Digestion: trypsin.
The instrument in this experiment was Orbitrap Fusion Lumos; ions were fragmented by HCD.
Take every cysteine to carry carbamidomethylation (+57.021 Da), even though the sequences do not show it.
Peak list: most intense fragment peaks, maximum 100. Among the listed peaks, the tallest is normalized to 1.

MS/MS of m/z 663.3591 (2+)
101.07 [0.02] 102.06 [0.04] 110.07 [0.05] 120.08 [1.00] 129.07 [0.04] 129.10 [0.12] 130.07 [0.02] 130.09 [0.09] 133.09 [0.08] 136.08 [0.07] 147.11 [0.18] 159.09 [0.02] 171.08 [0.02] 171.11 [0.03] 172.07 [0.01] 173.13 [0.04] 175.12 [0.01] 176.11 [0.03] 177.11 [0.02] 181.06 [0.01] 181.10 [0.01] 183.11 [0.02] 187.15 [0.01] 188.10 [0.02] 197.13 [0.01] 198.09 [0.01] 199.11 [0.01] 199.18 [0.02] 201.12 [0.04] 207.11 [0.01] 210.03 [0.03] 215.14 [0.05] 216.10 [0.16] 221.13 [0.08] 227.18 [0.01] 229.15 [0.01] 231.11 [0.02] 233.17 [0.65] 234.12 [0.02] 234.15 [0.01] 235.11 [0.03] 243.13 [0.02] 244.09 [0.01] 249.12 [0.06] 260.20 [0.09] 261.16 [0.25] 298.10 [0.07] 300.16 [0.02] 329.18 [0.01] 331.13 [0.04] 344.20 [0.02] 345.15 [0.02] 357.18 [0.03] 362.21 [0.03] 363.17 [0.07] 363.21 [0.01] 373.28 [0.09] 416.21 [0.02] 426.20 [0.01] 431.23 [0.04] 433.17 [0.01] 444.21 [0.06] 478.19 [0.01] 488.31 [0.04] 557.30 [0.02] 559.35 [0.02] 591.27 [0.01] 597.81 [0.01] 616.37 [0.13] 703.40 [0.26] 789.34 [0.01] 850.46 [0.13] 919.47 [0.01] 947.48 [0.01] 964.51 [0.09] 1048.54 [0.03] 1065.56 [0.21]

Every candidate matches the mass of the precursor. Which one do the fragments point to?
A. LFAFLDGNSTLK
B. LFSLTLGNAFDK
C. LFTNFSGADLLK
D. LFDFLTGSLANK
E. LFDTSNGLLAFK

Answer: C
Matched b and y fragment ions: 4 for A, 3 for B, 12 for C, 3 for D and 3 for E.

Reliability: 0.99
Annotated peaks: 120.08 immonium F; 233.17 a2; 703.40 y7; 261.16 b2; 1065.56 y10; 147.11 y1; 216.10 int. TN; 616.37 y6; 850.46 y8; 129.10 y1-H2O; 373.28 y3; 964.51 y9; 130.09 y1-NH3; 260.20 y2; 221.13 int. FT-CO; 363.17 int. FTN; 249.12 int. FT; 331.13 int. SGAD; 488.31 y4; 129.07 int. GA; 235.11 int. FS; 1048.54 y10-NH3; 362.21 b3; 357.18 int. GADL; 345.15 int. FTN-H2O; 199.18 int. LL-CO; 559.35 y5; 231.11 int. FT-H2O; 188.10 int. TN-CO; 101.07 int. GA-CO; 300.16 int. ADL; 344.20 b3-H2O; 947.48 y9-NH3; 227.18 int. LL; 244.09 int. GAD; 198.09 int. TN-H2O; 597.81 y11-H2O^2; 207.11 int. FS-CO